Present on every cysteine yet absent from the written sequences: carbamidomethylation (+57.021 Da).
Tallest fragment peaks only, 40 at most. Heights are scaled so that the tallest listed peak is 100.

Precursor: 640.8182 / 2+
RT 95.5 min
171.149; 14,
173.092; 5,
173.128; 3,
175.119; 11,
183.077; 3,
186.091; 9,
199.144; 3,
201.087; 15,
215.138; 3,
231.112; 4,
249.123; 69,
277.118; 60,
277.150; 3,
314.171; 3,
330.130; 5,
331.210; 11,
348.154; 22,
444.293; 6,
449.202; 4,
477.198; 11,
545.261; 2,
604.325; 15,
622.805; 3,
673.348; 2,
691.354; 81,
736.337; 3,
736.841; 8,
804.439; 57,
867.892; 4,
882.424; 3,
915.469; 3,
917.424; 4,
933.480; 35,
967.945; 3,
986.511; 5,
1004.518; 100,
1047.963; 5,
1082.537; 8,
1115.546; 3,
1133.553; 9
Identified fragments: 175.119 = y1 +R, 331.210 = y3 +GV, 444.293 = y4 +I, 604.325 = y5 +C, 691.354 = y6 +S, 804.439 = y7 +I, 933.480 = y8 +E, 1004.518 = y9 +A, 1133.553 = y10 +E, 277.118 = b2 +FE, 348.154 = b3 +A, 477.198 = b4 +E, 673.348 = y6-H2O, 915.469 = y8-H2O, 986.511 = y9-H2O, 1115.546 = y10-H2O, 249.123 = a2, 449.202 = a4, 173.092 = internal EA-CO, 183.077 = internal EA-H2O, 201.087 = internal EA, 314.171 = internal AEI, 330.130 = internal EAE
Top hit: FEAEISCIGVR 99%
Modifications: only the fixed ones; Molecular formula: C55H89N15O18S; Monoisotopic mass: 1279.6231 Da; Cleavages seen: 9 of 10; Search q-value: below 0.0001; Organism: Aquifex aeolicus; Neutral mass: 1279.622 Da

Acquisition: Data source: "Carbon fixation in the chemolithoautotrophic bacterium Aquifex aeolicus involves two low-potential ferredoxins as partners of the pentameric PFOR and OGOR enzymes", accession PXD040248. The biological source of the sample is Aquifex aeolicus. Sample details: strain: VF5; material: cells; medium: SME mineral medium with H2/CO2 and thiosulfate; time: late exponential phase; extract: soluble fraction. Proteolysis was carried out with trypsin. Instrument and fragmentation method: Q Exactive, HCD.